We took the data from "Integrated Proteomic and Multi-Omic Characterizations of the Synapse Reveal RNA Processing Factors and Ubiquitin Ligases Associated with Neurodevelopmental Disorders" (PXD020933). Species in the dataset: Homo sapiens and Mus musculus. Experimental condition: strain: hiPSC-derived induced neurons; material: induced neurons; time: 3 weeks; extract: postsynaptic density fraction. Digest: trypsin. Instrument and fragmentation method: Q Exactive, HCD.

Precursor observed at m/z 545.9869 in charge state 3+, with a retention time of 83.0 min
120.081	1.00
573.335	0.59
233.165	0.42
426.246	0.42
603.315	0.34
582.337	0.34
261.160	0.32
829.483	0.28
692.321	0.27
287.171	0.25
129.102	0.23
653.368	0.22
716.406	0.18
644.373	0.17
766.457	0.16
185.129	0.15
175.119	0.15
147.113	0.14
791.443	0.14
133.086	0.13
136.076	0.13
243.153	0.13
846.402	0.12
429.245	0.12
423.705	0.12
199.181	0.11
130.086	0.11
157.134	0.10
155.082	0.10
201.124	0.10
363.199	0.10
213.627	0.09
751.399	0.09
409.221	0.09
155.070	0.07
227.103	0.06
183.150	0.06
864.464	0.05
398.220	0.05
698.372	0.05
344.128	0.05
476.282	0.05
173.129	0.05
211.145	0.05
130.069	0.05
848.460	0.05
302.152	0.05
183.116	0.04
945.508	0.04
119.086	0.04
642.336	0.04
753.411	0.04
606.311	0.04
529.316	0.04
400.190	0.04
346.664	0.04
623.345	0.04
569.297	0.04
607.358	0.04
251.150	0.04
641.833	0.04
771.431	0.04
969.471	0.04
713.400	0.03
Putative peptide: LASAIVDTVLAGVPGPR (90%)
Mods: none; Formula: C73H126N20O22; Matched intensity: 21%; Backbone bonds with an ion: 7 of 16; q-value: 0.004; Measured neutral mass: 1634.939 Da
Explained peaks:
426.246,y4
582.337,y6
653.368,y7
766.457,y8
185.129,b2
175.119,y1
157.134,a2
213.627,y4++
409.221,y4-NH3
753.411,b8-H2O
771.431,b8